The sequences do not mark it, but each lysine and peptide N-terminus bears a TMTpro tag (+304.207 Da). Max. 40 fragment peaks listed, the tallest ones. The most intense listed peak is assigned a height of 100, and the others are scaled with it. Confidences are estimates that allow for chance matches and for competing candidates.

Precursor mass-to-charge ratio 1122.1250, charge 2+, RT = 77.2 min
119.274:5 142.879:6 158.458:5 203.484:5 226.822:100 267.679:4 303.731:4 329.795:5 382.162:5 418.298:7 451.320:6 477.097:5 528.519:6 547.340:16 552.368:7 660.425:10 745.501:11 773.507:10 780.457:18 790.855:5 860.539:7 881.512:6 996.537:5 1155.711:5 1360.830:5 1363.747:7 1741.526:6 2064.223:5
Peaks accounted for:
451.32,y1 +K
552.37,y2 +T
780.46,y4 +PM
881.51,y5 +T
418.30,b1 +L
547.34,b2 +E
660.43,b3 +I
773.51,b4 +L
860.54,b5 +S
Match: LEILSTSNAETPMTK [99%]
PTMs: only the fixed ones
Theoretical neutral mass: 2242.2376 Da
Precursor error: -1.0 ppm
Intensity explained: 31%
Protein's organism: Bdellovibrio bacteriovorus
Order not fixed by the main ion series: T6-E10, P12-M13

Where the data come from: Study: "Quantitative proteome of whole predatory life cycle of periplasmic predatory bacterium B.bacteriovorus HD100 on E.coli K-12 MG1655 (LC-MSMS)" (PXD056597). Sample organism: Bdellovibrio bacteriovorus HD100. Sample details: strain: HD100 and K-12 MG1655; material: cell pellet; genotype: wild type; medium: Ca/HEPES buffer. The digestion used trypsin. The experiment used Orbitrap Fusion Lumos as its mass spectrometer.